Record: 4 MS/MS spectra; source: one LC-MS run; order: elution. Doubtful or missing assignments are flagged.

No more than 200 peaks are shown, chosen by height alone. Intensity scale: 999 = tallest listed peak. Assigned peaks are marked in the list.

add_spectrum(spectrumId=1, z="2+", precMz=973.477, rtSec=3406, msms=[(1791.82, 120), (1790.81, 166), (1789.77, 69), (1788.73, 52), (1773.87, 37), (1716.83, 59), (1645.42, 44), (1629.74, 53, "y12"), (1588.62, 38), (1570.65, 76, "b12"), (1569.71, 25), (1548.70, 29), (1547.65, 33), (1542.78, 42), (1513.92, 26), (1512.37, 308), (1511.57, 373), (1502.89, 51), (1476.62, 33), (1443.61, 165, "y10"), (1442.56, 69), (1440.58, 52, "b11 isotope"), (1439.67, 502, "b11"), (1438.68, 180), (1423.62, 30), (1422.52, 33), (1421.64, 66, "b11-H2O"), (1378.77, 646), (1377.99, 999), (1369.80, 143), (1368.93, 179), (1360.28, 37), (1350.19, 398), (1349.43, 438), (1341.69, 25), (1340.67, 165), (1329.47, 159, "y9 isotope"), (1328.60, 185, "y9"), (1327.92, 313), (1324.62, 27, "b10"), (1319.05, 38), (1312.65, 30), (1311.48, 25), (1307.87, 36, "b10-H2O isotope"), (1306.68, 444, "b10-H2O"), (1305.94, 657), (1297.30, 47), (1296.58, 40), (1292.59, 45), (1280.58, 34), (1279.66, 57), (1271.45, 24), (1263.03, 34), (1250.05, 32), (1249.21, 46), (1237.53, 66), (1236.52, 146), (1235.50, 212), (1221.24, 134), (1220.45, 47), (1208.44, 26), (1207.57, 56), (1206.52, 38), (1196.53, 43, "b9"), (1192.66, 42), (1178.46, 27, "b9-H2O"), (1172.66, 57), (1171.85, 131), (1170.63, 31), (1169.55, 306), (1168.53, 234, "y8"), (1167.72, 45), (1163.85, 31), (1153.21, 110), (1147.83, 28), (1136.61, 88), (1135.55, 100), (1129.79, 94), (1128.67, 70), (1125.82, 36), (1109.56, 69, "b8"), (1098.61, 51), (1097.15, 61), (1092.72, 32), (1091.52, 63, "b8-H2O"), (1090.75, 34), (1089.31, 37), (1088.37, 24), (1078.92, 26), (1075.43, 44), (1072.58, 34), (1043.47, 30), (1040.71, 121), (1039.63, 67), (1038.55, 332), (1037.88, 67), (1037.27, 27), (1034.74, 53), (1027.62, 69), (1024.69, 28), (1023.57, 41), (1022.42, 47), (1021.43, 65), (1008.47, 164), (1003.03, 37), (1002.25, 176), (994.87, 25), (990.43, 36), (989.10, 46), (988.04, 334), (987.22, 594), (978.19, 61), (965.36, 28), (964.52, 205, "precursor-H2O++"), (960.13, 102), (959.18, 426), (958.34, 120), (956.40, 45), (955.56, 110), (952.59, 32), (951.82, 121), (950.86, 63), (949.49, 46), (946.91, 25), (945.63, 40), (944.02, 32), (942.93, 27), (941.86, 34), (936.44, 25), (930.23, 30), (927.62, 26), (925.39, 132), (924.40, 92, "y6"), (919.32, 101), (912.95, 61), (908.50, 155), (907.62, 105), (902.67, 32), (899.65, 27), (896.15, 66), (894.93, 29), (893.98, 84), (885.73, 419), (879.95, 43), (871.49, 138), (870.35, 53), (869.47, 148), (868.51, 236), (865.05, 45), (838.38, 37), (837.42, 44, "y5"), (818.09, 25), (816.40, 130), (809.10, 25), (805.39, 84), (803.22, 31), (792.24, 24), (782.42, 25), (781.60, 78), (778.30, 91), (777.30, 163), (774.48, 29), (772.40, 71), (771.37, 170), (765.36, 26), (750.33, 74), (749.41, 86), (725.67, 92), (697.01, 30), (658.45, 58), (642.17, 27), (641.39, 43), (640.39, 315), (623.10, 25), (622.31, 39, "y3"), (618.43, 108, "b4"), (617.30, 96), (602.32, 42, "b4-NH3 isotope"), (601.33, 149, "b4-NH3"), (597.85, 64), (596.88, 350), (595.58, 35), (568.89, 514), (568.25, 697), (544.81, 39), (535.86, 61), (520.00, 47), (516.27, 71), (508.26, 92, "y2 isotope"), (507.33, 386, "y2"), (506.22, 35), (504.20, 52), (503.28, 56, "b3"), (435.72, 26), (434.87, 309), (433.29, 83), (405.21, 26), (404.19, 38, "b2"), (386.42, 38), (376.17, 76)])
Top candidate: [TMT6plex]-SSVN[Deamidated]C[Carbamidomethyl]PFSSQDMK[TMT6plex] (prob. 0.35) or [TMT6plex]-SSVNC[Carbamidomethyl]PFSSQ[Deamidated]DMK[TMT6plex] (prob. 0.15) or another sequence or form (prob. 0.50)

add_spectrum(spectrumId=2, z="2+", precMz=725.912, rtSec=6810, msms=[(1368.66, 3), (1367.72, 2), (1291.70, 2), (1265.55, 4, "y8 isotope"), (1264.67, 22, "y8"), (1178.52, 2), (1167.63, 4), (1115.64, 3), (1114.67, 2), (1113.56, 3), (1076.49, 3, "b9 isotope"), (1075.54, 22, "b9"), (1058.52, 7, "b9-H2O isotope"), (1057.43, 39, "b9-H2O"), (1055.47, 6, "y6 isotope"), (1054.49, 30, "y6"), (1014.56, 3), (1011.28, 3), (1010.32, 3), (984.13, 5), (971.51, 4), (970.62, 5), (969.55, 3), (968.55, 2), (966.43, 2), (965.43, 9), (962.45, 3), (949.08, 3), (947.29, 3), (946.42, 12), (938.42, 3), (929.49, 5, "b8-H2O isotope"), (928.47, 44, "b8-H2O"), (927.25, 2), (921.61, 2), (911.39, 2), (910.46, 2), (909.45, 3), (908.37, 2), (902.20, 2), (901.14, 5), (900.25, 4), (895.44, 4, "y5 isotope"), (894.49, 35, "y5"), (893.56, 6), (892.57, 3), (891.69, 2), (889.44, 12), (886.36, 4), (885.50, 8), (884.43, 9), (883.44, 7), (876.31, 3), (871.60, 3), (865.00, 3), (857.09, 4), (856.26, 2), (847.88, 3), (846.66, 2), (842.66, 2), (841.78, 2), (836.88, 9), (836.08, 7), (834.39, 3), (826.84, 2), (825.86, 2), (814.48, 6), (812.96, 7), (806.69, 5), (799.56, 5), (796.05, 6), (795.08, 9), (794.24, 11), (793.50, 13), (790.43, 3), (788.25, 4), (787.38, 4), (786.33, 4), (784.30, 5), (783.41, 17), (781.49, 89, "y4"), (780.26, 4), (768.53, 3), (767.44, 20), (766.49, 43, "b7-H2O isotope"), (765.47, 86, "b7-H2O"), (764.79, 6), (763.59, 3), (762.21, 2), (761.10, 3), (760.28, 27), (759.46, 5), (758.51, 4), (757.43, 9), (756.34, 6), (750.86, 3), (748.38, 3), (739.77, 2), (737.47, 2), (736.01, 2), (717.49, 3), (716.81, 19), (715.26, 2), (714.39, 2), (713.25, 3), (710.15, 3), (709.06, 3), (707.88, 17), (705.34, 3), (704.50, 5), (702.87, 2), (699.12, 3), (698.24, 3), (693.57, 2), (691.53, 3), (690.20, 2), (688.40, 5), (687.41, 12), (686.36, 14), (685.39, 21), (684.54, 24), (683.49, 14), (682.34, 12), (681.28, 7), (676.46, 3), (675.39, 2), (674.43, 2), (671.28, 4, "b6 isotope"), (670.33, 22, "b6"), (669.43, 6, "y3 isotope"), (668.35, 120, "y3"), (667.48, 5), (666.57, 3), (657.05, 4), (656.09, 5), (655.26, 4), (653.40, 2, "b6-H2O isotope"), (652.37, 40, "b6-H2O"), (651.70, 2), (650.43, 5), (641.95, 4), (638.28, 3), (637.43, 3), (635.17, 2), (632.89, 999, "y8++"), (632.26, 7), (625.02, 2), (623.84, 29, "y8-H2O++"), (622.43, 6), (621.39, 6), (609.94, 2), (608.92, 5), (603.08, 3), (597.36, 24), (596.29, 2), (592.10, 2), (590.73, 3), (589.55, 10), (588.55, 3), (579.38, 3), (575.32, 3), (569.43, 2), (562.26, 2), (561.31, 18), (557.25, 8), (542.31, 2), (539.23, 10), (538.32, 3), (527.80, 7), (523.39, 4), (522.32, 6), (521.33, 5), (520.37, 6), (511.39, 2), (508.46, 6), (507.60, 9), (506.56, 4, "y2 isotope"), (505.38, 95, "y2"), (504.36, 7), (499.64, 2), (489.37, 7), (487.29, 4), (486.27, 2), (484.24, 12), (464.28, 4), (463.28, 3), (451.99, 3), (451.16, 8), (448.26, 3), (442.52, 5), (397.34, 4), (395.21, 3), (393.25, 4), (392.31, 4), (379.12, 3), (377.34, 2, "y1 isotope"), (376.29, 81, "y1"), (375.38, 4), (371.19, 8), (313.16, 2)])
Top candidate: SVPLC[Carbamidomethyl]ILYEK[TMT6plex] (prob. 0.99)

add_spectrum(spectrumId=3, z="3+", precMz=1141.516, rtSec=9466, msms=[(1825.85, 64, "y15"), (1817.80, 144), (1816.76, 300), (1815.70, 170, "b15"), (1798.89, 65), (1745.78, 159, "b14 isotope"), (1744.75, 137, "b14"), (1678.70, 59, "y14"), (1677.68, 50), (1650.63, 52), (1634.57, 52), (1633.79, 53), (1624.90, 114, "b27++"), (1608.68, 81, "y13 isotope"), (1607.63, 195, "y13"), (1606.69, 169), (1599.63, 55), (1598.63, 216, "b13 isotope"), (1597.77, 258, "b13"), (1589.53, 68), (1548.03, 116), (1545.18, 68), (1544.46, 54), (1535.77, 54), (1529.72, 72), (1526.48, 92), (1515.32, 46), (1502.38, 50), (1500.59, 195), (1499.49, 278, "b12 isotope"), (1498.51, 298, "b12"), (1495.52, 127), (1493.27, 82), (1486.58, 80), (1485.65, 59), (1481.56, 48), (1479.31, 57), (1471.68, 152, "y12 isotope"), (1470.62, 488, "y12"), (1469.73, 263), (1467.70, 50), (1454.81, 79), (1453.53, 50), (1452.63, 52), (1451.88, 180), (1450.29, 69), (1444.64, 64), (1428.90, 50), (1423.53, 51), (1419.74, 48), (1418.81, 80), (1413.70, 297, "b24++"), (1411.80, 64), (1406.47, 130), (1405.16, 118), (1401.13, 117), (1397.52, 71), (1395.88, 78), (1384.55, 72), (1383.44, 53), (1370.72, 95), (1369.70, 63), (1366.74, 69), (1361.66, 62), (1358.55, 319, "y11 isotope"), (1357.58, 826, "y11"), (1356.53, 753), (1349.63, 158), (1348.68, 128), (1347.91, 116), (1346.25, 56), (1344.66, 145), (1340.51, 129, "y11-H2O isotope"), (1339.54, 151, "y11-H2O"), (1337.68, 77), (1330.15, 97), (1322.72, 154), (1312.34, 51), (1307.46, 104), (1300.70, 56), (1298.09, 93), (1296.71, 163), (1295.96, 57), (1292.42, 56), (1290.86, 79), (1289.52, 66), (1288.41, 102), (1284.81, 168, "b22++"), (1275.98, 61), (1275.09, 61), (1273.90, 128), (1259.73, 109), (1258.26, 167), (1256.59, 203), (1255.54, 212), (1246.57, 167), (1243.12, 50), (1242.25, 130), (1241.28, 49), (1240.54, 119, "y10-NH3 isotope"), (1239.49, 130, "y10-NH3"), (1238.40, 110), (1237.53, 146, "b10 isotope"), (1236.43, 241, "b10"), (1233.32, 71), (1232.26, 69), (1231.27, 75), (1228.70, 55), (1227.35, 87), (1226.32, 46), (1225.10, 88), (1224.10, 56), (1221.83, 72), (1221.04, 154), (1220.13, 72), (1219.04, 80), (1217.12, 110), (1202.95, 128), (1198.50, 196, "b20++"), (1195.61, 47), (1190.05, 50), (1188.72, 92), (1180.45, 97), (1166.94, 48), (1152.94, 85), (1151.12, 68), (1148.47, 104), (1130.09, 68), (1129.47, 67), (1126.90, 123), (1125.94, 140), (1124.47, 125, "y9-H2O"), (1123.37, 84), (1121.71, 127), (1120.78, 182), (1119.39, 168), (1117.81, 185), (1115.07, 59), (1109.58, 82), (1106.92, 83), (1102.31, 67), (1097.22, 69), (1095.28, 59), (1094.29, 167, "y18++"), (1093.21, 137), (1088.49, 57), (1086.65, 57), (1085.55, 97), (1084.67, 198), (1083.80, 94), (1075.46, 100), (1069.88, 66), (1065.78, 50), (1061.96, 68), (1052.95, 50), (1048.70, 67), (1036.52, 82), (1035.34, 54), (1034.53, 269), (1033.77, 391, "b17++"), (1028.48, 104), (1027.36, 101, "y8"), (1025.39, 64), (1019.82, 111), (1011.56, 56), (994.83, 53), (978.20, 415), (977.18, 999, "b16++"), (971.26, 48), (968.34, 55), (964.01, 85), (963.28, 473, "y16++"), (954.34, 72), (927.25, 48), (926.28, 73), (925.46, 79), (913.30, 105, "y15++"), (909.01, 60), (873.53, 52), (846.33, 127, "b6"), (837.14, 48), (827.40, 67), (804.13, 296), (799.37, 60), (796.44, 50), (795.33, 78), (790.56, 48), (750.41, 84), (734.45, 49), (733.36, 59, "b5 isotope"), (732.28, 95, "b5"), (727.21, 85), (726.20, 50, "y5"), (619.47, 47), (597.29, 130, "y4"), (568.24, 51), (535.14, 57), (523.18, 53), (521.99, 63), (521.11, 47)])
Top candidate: [TMT6plex]-VGQSMNMGSDFDVFAHITNN[Deamidated]TAEEYVC[Carbamidomethyl]R (prob. 0.30) or [TMT6plex]-VGQSMNMGSDFDVFAHITN[Deamidated]NTAEEYVC[Carbamidomethyl]R (prob. 0.20) or [TMT6plex]-VGQSMN[Deamidated]MGSDFDVFAHITNNTAEEYVC[Carbamidomethyl]R (prob. 0.20) or another sequence or form (prob. 0.30)

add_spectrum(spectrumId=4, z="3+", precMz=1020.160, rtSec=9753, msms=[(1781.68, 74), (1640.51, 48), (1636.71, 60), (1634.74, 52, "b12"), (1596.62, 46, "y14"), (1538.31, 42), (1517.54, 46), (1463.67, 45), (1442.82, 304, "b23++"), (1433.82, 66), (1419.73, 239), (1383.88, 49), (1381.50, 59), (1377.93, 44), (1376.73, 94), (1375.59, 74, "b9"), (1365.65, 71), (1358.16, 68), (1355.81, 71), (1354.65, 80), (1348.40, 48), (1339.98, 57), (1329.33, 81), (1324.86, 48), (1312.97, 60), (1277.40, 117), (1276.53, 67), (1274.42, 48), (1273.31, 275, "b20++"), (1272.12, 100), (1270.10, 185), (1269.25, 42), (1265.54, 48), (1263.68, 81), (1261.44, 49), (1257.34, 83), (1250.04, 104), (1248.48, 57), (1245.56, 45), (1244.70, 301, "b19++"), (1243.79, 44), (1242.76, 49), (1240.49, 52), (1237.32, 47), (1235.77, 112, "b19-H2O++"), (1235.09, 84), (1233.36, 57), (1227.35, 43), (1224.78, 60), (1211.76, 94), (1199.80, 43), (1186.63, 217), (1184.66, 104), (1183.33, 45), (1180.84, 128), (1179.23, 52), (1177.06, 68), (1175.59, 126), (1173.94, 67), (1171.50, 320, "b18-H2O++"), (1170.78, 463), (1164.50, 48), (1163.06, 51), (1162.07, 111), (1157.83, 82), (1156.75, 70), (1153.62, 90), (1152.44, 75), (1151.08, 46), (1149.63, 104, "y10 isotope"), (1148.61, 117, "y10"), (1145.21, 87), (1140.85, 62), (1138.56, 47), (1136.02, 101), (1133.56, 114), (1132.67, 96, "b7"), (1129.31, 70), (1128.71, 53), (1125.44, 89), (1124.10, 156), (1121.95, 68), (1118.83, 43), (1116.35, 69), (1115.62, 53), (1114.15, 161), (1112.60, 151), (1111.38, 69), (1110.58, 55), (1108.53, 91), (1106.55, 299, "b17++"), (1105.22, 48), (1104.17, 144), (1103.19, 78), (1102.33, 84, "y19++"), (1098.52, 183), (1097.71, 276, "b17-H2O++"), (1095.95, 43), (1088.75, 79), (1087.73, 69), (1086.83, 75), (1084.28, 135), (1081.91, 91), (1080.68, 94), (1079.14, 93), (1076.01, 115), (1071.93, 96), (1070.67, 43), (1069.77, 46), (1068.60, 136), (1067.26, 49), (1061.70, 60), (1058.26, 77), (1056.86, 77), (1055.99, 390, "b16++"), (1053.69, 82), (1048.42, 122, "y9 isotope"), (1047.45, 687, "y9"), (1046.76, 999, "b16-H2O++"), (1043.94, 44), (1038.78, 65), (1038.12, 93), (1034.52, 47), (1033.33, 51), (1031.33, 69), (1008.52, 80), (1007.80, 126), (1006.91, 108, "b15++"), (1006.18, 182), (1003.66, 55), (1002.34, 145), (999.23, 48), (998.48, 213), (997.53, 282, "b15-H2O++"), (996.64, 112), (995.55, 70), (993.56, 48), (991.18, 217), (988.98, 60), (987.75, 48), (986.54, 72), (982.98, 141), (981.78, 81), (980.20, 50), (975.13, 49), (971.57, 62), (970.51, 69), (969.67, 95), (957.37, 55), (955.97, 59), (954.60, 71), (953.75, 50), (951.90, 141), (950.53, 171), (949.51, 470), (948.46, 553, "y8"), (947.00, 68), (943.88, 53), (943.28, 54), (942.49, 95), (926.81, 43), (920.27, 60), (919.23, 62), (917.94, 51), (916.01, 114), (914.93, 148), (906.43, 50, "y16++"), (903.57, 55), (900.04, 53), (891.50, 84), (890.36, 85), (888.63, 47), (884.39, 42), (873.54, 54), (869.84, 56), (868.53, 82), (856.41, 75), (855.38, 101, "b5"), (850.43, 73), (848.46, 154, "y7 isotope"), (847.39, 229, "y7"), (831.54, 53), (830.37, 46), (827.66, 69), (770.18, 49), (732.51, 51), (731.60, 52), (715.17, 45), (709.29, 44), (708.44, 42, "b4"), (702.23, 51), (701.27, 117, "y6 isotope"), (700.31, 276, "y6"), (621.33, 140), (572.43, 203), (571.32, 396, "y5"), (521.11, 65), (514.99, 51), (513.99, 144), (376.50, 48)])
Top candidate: [TMT6plex]-TLTYFNYDQSGDFQ[Deamidated]TVTFEGPEIR (prob. 0.70) or [TMT6plex]-TLTYFNYDQ[Deamidated]SGDFQTVTFEGPEIR (prob. 0.10) or another sequence or form (prob. 0.20)

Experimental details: The sample derives from Homo sapiens. The enzyme used for digestion was trypsin. MS/MS on Orbitrap Fusion, fragmentation by CID. Expect fragment mass errors of up to 0.5 m/z.